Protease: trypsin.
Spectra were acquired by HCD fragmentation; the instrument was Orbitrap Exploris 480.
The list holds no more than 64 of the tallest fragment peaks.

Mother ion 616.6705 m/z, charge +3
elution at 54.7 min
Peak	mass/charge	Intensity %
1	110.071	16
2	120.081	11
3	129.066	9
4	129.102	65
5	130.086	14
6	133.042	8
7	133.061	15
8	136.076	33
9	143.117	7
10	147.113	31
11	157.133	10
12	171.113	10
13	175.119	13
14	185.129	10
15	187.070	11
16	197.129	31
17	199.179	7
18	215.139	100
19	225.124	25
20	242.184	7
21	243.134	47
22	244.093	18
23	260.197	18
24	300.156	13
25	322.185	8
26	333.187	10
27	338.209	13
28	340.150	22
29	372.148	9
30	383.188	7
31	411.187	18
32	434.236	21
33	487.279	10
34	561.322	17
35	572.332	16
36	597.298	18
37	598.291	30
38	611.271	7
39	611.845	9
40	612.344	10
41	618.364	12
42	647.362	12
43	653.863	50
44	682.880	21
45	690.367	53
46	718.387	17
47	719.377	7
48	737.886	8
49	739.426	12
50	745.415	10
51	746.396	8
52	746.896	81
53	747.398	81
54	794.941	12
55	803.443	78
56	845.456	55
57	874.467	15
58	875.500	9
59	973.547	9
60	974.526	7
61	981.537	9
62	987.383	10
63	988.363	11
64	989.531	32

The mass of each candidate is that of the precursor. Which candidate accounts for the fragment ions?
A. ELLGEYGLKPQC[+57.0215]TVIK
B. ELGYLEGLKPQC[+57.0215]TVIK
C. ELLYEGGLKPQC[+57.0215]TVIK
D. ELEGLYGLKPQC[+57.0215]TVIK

Option A: ELLGEYGLKPQC[+57.0215]TVIK. Match counts for b and y ions: 11 for A, 9 for B, 9 for C and 9 for D.

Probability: 99%
Fragment ions:
ion	m/z
a2	215.139
y13^2+ iso1	747.398
y13^2+	746.896
y14^2+	803.443
y1-H2O	129.102
y7	845.456
y11^2+	653.863
b2	243.134
Imm-Y	136.076
y1	147.113
b2-H2O	225.124
y2	260.197
y12^2+	718.387
y10^2+	572.332
y1-NH3	130.086
b3-H2O	338.209
internal LGE	300.156
internal GE	187.070
y8^2+	487.279
internal LG	171.113
y8	973.547
y13-H2O^2+	737.886
Imm-C(cam)	133.042
internal LG-CO	143.117
Further peaks fit a co-eluting peptide: KLLMMAGIDDC[+57.0215]YTSAR, charge 3, m/z 615.63; its peaks: y1 175.119, b2 242.184, y3 333.187, y4 434.236, y5 597.298, b7 745.415, y8 987.383